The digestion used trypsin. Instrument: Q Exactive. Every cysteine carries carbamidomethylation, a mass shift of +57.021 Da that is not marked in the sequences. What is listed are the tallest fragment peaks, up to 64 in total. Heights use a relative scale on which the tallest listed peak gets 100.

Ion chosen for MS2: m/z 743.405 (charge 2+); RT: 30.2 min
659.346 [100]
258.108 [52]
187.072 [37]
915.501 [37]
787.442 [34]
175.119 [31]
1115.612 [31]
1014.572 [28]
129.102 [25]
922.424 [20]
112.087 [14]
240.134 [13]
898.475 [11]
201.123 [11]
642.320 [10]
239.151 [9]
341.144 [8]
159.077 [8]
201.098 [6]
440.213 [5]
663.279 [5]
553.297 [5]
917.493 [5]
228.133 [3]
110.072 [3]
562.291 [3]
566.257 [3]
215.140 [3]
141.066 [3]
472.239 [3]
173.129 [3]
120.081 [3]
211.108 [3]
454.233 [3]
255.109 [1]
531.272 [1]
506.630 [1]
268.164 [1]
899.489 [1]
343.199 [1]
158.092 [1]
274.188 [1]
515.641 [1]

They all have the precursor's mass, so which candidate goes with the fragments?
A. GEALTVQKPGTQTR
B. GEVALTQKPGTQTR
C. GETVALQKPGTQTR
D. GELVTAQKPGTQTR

A

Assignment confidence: 99%
Interpreted peaks: imm R-NH3 = 112.087, y1-NH3 = 158.092, a2 = 159.077, int(TV-CO) = 173.129, y1 = 175.119, b2 = 187.072, int(TV) = 201.123, int(LT) = 215.140, int(VQ) = 228.133, b3 = 258.108, b5-H2O = 454.233, b5 = 472.239, b6-H2O = 553.297, y5 = 562.291, y6-NH3 = 642.320, y6 = 659.346, y7 = 787.442, y8-NH3 = 898.475, y8 = 915.501, y9 = 1014.572, y10 = 1115.612